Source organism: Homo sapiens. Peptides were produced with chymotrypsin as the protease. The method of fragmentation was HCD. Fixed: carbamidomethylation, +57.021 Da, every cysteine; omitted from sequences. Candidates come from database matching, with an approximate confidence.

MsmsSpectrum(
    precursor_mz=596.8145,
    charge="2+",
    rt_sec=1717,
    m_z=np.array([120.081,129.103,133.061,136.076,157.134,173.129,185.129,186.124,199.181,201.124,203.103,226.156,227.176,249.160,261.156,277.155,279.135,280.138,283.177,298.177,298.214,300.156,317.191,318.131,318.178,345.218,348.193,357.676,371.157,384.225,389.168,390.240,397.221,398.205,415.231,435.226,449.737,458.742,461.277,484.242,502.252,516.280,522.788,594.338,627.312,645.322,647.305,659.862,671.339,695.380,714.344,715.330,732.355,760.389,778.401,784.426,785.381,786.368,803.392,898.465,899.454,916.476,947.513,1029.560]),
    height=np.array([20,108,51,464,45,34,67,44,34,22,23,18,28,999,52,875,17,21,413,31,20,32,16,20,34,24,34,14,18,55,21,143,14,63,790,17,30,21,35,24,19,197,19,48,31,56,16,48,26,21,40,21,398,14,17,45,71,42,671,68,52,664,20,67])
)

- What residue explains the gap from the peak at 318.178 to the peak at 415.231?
  Measured gap 97.053 versus residue mass 97.053: a match to proline (P).

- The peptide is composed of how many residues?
  11 amino acid residues.

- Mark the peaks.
  y1 +N: 133.061
y2 +K: 261.156
y3 +G: 318.178
y4 +P: 415.231
y5 +T: 516.280
y6 +E: 645.322
y7 +S: 732.355
y8 +A: 803.392
y9 +I: 916.476
y9^2+: 458.742
y10 +L: 1029.560
b2 +YL: 277.155
b3 +I: 390.240
b4 +A: 461.277
b7 +SET: 778.401
y4-H2O: 397.221
y4-NH3: 398.205
y6-H2O: 627.312
y7-H2O: 714.344
y7-NH3: 715.330
y7-H2O^2+: 357.676
y8-H2O: 785.381
y8-NH3: 786.368
y9-H2O: 898.465
y9-NH3: 899.454
y9-H2O^2+: 449.737
b7-H2O: 760.389
a2: 249.160
int. IA-CO: 157.134
int. IA: 185.129
int. GK: 186.124
int. LI-CO: 199.181
int. LI: 227.176
int. PGK: 283.177
int. LIA: 298.214
int. SET: 318.131
int. TPGK: 384.225
int. ASET: 389.168
imm Y: 136.076

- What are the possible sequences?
  YLIASETPGKN
Reliability: 0.99

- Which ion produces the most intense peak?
  The ion observed at m/z 249.160 is a2. It represents the first 2 residues (YL), charge 1+, minus CO.

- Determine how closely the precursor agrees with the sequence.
  The theoretical value, m/z 596.8141, yields a relative error of +0.7 ppm.

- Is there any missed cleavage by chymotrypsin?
  Yes, 2: after Y1 and L2.